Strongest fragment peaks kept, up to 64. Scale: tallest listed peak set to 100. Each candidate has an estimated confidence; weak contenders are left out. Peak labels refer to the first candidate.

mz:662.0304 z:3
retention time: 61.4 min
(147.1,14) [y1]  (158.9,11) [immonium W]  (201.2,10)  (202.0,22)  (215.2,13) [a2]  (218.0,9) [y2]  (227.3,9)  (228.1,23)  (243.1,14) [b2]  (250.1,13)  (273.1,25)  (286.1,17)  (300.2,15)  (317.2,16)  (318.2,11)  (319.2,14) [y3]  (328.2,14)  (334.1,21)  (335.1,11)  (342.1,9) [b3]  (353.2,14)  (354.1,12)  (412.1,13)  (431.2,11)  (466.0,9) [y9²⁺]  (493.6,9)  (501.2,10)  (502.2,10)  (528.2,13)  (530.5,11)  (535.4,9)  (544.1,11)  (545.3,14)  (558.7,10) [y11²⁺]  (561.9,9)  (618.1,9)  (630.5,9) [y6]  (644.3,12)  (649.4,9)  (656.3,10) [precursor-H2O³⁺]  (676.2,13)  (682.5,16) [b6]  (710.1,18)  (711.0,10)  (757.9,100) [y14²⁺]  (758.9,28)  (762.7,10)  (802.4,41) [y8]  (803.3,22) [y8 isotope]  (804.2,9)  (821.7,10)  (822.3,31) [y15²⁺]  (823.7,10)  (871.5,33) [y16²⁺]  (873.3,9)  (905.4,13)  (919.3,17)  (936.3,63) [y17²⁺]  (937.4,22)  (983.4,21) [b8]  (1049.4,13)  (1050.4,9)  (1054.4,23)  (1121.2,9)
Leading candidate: LEVKPDWDAKGDVVLTAK (very strong)
Share of listed intensity explained: 42% | Bond coverage: 13 of 17 | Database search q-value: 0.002 | Protein's organism: Filifactor alocis | Precursor neutral mass: 1983.069 Da | Order not fixed by the main ion series: P5-D6, G11-D12, V13-L15

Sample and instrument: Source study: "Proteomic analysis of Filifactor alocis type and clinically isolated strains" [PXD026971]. Sample origin: Filifactor alocis. Proteins were cut into peptides with trypsin. Data were collected with HCD fragmentation on Orbitrap Fusion. MS2 resolution: low (0.5 m/z tolerance).